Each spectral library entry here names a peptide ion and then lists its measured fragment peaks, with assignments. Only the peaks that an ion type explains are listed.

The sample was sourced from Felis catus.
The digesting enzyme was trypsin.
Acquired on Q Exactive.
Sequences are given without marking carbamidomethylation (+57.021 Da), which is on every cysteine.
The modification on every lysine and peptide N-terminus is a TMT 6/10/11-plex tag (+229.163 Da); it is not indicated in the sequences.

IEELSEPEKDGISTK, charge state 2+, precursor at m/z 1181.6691
BEGIN PEAKS
230.171 (100) intact tag
315.258 (18) a1
343.255 (20) b1
376.275 (14) y1
472.296 (27) b2
477.322 (8) y2
564.355 (15) y3
573.341 (7) a3
601.339 (27) b3
699.383 (6) PEKD internal
714.418 (14) b4
716.924 (12) y9(2+)
734.464 (48) y5
801.450 (21) b5
814.944 (4) b10(2+)
815.440 (7) b10(2+) iso1
824.951 (5) y11(2+)
843.442 (5) b11(2+)
902.498 (5) a6
930.495 (26) b6
1432.824 (17) y9
END PEAKS
Match probability: 99%

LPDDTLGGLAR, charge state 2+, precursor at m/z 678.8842
BEGIN PEAKS
112.087 (5) imm R-NH3
158.092 (6) y1-NH3
175.118 (20) y1
228.135 (2) LGG internal
229.131 (4) y2-NH3
230.170 (100) intact tag
315.258 (23) a1
343.253 (27) b1
429.162 (3) PDDT internal
473.280 (3) y5
555.329 (7) b3
670.359 (8) b4
687.414 (15) y7
771.407 (4) b5
785.417 (2) y8-NH3
802.439 (10) y8
997.500 (3) y10-NH3
998.530 (5) b8
1014.517 (25) y10
END PEAKS
Match probability: 99%

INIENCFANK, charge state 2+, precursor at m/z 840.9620
BEGIN PEAKS
120.081 (7) imm F
133.043 (4) imm C(cam)
230.171 (100) intact tag
315.260 (16) a1
343.255 (19) b1
376.276 (24) y1
429.303 (3) a2
457.298 (23) b2
490.319 (12) y2
542.387 (7) a3
561.357 (8) y3
570.383 (8) b3
699.423 (10) b4
708.429 (6) y4
813.468 (5) b5
831.956 (4) precursor-H2O(2+)
832.450 (16) precursor-NH3(2+)
868.453 (5) y5
973.497 (5) b6
982.497 (7) y6
1092.577 (3) a7
1111.544 (8) y7
1120.571 (5) b7
1191.618 (4) b8
1224.629 (3) y8
1305.645 (3) b9
1321.633 (2) y9-NH3
1338.669 (8) y9
END PEAKS
Match probability: 99%